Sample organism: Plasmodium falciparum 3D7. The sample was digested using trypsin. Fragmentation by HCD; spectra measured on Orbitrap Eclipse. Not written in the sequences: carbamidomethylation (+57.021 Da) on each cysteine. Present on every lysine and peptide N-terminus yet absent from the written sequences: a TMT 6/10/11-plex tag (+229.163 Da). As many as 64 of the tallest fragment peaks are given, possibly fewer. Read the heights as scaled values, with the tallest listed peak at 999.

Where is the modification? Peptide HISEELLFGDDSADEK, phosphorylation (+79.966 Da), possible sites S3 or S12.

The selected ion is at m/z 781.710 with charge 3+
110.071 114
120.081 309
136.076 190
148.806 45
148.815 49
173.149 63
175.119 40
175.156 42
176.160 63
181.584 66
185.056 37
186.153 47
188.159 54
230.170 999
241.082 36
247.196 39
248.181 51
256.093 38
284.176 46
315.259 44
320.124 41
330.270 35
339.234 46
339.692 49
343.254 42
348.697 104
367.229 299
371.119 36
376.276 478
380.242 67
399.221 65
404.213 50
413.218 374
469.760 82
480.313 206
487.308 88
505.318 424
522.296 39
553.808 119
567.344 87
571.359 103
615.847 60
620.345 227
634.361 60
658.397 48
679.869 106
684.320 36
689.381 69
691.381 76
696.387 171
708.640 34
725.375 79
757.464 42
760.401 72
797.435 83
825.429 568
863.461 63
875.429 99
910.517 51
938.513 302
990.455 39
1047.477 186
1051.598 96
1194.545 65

When tested against b5++ at 413.218, b5 at 825.429 and b6 at 938.513, the placement at S12 holds and the placement at S3 does not. The modification is assigned to S12: HISEELLFGDDS(ph)ADEK.

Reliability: very strong, 99%
Annotated peaks:
376.276,y1
505.318,y2
620.345,y3
691.381,y4
367.229,b1
480.313,b2
567.344,b3
284.176,b3++
696.387,b4
348.697,b4++
825.429,b5
413.218,b5++
938.513,b6
469.760,b6++
1051.598,b7
487.308,y2-H2O
760.401,y5-H3PO4
875.429,y6-H3PO4
990.455,y7-H3PO4
1047.477,y8-H3PO4
1194.545,y9-H3PO4
339.692,b4-H2O++
404.213,b5-H2O++
339.234,a1
797.435,a5
910.517,a6
320.124,internal-FGD
110.071,imm H
120.081,imm F
230.170,whole tag